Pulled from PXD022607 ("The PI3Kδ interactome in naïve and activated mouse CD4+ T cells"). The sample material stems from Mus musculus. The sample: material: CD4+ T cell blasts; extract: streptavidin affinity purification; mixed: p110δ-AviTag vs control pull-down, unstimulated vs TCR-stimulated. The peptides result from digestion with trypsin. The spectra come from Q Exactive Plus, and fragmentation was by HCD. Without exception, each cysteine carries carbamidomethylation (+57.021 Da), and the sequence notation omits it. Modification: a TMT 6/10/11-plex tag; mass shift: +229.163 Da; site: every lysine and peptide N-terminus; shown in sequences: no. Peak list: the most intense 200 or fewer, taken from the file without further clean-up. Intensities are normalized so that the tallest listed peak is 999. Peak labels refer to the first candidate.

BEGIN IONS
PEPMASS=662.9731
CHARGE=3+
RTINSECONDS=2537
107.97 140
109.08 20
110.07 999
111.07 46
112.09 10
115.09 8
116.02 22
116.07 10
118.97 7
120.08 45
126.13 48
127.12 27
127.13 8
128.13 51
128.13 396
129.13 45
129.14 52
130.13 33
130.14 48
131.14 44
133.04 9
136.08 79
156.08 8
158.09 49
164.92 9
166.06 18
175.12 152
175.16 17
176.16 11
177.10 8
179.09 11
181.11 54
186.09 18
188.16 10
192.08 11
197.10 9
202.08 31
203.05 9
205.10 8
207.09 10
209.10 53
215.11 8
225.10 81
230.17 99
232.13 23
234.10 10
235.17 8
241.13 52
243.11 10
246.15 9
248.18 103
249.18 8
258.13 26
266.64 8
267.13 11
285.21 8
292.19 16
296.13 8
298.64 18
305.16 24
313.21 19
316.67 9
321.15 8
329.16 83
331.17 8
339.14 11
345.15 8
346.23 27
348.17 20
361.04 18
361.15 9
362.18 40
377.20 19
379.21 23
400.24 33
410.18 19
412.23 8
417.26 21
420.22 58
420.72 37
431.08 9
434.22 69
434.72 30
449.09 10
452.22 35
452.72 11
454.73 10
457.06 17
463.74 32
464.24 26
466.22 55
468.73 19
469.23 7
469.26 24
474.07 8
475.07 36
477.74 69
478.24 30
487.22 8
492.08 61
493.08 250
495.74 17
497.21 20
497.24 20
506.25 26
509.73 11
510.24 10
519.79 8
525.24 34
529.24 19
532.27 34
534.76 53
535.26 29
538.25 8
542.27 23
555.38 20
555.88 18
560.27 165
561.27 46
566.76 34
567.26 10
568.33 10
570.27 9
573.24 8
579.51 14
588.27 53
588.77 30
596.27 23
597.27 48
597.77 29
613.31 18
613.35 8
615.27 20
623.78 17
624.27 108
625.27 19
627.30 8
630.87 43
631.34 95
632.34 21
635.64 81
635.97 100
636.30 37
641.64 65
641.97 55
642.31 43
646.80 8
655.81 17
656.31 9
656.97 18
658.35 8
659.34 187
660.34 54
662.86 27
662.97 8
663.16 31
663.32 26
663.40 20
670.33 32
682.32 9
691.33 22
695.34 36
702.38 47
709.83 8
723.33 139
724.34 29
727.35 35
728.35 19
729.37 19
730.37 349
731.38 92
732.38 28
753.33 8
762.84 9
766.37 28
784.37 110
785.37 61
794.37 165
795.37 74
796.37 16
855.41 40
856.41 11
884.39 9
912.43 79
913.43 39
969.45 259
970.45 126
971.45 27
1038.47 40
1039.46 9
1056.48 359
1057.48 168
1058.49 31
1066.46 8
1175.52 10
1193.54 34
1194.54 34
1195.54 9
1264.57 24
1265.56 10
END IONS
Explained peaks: Imm-H = 110.07; Imm-H M+1 = 111.07; Imm-R-NH3 = 112.09; Imm-F = 120.08; tag reporter = 126.13; tag reporter = 127.12; tag reporter = 127.13; tag reporter = 128.13; tag reporter = 128.13; tag reporter = 129.13; tag reporter = 129.14; tag reporter = 130.13; tag reporter = 130.14; tag reporter = 131.14; Imm-C(cam) = 133.04; Imm-Y = 136.08; y1-NH3 = 158.09; y1 = 175.12; internal GF-CO = 177.10; internal AH-CO = 181.11; internal GGA = 186.09; internal HS-CO = 197.10; internal SGG = 202.08; internal GF = 205.10; internal HS-H2O = 207.09; internal AH = 209.10; internal HS = 225.10; whole tag = 230.17; internal GGAG = 243.11; internal AHS = 296.13; y2-NH3 = 305.16; internal HSGG = 339.14; y3-NH3 = 362.18; b1 = 377.20; y3 = 379.21; b2-CH4SO = 400.24; b6²⁺ = 466.22; b7²⁺ = 509.73; b7²⁺ M+1 = 510.24; y4-NH3 = 525.24; b8-H2O²⁺ = 529.24; b8²⁺ = 538.25; y4 = 542.27; b3-CH4SO = 560.27; b3-CH4SO M+1 = 561.27; b9²⁺ = 566.76; b9²⁺ M+1 = 567.26; y13-H2O²⁺ = 588.27; y13-H2O²⁺ M+1 = 588.77; a3 = 596.27; y13²⁺ = 597.27; y13²⁺ M+1 = 597.77; y5 = 613.31; y14-H2O²⁺ = 623.78; b3 = 624.27; b3 M+1 = 625.27; p-CH4SO³⁺ = 641.64; p-CH4SO³⁺ M+1 = 641.97; p-CH4SO³⁺ M+2 = 642.31; p-H2O³⁺ = 656.97; b4-CH4SO = 659.34; b4-CH4SO M+1 = 660.34; p³⁺ = 662.97; y6 = 670.33; a4 = 695.34; b4 = 723.33; b4 M+1 = 724.34; y7 = 727.35; y7 M+1 = 728.35; b5-CH4SO = 730.37; b5-CH4SO M+1 = 731.38; b5-CH4SO M+2 = 732.38; y16-H2O²⁺ = 753.33; a5 = 766.37; y8 = 784.37; y8 M+1 = 785.37; b5 = 794.37; b5 M+1 = 795.37; y9 = 855.41; y9 M+1 = 856.41; y10 = 912.43; y10 M+1 = 913.43; y11 = 969.45; y11 M+1 = 970.45; y11 M+2 = 971.45; y12-H2O = 1038.47; y12-NH3 = 1039.46; y12 = 1056.48; y12 M+1 = 1057.48; y12 M+2 = 1058.49; y13-H2O = 1175.52; y13 = 1193.54; y13 M+1 = 1194.54; y13 M+2 = 1195.54; y14 = 1264.57; y14 M+1 = 1265.56
Candidate sequences: {"M(ox)SCVAHSGGAGGGAYGFR": 0.99}
Mods: oxidation on M1 | Theoretical neutral mass: 1985.9039 Da | Precursor mass error: -3.2 ppm | Intensity explained: 70% | Cleavages seen: 15 of 17 | Measured neutral mass: 1985.897 Da | Residues the ladder does not order: S2-C3, G16-F17